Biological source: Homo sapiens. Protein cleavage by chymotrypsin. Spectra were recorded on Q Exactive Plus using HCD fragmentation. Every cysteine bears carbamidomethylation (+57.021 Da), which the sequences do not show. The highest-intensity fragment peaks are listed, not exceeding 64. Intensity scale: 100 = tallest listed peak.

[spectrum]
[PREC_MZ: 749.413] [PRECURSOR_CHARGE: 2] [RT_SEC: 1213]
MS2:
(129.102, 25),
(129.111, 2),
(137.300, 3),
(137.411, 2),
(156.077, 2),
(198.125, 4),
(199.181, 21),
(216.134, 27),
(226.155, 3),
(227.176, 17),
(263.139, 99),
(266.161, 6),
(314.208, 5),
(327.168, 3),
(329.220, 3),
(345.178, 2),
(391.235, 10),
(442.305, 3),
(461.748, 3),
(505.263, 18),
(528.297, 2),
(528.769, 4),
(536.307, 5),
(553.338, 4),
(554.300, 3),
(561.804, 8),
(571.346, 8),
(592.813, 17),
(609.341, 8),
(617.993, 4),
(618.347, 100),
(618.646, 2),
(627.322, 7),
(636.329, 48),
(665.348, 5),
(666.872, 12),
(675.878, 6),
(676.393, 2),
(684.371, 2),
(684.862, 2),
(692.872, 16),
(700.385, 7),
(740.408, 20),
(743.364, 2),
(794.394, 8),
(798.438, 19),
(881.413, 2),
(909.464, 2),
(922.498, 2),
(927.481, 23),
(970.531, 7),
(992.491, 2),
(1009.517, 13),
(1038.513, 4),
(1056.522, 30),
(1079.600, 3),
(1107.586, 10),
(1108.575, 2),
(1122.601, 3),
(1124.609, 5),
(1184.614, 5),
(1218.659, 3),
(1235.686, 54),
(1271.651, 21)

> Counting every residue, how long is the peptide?
Its length is 13 residues.

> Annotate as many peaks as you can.
int(SK-18) = 198.125; a2 = 199.181; int(SK) = 216.134; int(KP) = 226.155; b2 = 227.176; y2 = 263.139; int(HK) = 266.161; b3 = 314.208; int(SKE-18) = 327.168; int(LSK) = 329.220; int(SKE) = 345.178; y3 = 391.235; b4 = 442.305; y4 = 528.297; y9^2 = 528.769; b5-18 = 553.338; b10^2 = 554.300; b5 = 571.346; y10^2 = 592.813; b11-18^2 = 609.341; b11^2 = 618.347; y11-18^2 = 627.322; y11^2 = 636.329; b12^2 = 666.872; y12^2 = 692.872; b6 = 700.385; p-18^2 = 740.408; y7 = 798.438; y8-18 = 909.464; y8 = 927.481; b9 = 970.531; y9-18 = 1038.513; y9 = 1056.522; a10 = 1079.600; b10 = 1107.586; y10 = 1184.614; b11-17 = 1218.659; b11 = 1235.686; y11 = 1271.651

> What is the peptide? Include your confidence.
1. ILSKEEGGRHKPF (0.99)

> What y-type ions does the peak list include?
y2, y3, y4, y7, y8, y9, y10, y11 and y12.

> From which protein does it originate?
Elongation factor Tu, mitochondrial (TUFM, P49411), residues 361 to 373.

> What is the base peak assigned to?
Assignment for m/z 618.347: b11^2, i.e. the first 11 residues (ILSKEEGGRHK), charge 2+.